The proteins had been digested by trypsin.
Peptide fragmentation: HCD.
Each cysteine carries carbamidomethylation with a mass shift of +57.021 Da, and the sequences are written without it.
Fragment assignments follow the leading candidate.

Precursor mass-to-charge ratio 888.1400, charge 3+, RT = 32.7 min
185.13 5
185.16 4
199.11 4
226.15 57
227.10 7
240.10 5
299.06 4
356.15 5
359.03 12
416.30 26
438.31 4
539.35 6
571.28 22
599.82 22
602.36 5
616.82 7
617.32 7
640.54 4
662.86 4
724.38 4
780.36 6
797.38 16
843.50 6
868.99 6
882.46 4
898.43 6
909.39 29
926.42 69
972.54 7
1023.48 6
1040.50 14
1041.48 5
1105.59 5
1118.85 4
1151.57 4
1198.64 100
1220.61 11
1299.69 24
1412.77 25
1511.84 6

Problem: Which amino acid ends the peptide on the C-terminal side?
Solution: Arginine, i.e. R.

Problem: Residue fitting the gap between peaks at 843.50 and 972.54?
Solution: The spacing of 129.04 matches glutamate (E), whose residue mass is 129.04.

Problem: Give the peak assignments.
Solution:
y3 +KLR: 416.30
y5 +AD: 602.36
y7 +QL: 843.50
y8 +E: 972.54
y10 +PE: 1198.64
y10++: 599.82
y11 +T: 1299.69
y12 +L: 1412.77
y13 +V: 1511.84
y15++ +PK: 868.99
b4: 571.28
b6 +PE: 797.38
b7 +E: 926.42
b8 +P: 1023.48
b9 +K: 1151.57
b7-NH3: 909.39
b10-H2O++: 616.82
b10-NH3++: 617.32
b12-NH3++: 724.38
a7: 898.43
prec-NH3+++: 882.46
internal-LA: 185.13
internal-TP: 199.11
internal-PK: 226.15
internal-EP: 227.10
internal-EEP: 356.15
internal-PKVL: 438.31
internal-PKVLT: 539.35

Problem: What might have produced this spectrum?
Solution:
* [Carbamyl]-RLEEPEEPKVLTPEEQLADKLR [0.99]

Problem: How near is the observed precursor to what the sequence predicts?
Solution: Theoretical m/z 888.1397; mass error +0.3 ppm.

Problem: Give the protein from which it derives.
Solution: Eukaryotic translation initiation factor 3 subunit J (EIF3J, O75822), residues 98 to 119.

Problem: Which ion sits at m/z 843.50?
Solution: The peak at m/z 843.50 is y7: the last 7 residues (QLADKLR), charge 1+.